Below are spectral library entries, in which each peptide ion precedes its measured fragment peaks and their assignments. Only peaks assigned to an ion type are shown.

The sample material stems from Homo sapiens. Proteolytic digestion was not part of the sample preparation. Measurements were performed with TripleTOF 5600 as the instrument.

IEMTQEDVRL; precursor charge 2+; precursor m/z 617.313
86.099 55 imm. L/I
205.099 12 internal-MT-CO
215.140 60 a2
233.094 20 internal-MT
243.133 100 b2
256.175 9 internal-VR
271.179 12 y2-NH3
380.204 11 y6++
387.271 43 y3
502.295 14 y4
631.342 10 y5
759.404 20 y6
860.437 34 y7
973.486 11 y8-H2O
991.486 44 y8
1120.526 20 y9
1233.607 12 parent
Probability: 99%